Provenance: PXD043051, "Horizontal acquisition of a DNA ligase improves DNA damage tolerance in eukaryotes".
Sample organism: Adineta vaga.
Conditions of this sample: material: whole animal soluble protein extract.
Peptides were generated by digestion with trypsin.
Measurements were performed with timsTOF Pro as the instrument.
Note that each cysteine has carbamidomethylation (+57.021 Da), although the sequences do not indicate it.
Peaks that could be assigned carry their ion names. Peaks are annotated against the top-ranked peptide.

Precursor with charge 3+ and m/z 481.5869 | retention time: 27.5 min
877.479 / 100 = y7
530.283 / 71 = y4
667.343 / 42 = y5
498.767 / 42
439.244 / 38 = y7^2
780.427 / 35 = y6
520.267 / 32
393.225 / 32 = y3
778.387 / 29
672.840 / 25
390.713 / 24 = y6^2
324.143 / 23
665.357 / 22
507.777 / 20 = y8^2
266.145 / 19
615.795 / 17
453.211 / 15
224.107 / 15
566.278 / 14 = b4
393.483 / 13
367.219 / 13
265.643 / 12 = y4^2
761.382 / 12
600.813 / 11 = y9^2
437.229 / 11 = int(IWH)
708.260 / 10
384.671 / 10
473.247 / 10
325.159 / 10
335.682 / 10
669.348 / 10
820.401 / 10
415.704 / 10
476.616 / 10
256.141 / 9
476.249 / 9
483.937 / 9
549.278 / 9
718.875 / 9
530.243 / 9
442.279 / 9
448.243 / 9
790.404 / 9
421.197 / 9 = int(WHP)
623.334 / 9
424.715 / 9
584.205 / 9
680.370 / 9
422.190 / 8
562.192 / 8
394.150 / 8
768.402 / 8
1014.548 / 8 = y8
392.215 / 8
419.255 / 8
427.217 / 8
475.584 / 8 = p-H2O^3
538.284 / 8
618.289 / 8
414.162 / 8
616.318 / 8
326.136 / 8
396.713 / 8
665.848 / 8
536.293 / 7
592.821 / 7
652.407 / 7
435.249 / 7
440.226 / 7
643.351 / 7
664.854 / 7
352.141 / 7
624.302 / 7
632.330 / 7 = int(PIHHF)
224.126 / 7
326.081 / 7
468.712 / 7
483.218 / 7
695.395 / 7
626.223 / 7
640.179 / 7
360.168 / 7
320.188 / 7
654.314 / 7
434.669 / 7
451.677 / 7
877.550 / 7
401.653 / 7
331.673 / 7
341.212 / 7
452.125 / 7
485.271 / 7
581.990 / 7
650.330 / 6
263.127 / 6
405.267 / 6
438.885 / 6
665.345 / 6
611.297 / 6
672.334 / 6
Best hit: EIWHPIHHFAR (0.99)
Elemental formula: C69H95N21O14
Theoretical neutral mass: 1441.7367 Da